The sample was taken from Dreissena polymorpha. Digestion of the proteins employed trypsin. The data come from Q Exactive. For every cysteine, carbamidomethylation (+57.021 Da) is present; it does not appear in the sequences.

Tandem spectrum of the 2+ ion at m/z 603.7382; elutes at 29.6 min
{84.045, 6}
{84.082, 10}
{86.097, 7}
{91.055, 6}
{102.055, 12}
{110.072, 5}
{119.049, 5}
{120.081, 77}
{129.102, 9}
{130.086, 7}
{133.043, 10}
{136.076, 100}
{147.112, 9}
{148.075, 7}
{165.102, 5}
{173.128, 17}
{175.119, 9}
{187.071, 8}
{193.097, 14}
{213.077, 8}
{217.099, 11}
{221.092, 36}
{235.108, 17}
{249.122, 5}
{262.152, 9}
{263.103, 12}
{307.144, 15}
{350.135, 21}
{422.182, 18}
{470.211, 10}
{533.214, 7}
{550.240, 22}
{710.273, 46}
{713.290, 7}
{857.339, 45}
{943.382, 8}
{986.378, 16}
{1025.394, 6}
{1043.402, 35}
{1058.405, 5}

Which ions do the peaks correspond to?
{"y1": 175.119, "y2": 262.152, "y3": 422.182, "y4": 550.240, "y5": 710.273, "y6": 857.339, "y7": 986.378, "y8": 1043.402, "b2": 221.092, "b3": 350.135, "y4-NH3": 533.214, "y8-H2O": 1025.394, "a2": 193.097, "GE internal": 187.071, "imm E-H2O": 84.045, "imm E": 102.055, "imm F": 120.081, "imm C(cam)": 133.043, "imm Y": 136.076}

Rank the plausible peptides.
{"YGEFCQCSR": "secure, 99%"}

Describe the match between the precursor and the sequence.
With a calculated m/z of 603.7370, the error comes to +2.0 ppm.

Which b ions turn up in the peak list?
b2 and b3.

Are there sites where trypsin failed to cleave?
No, none.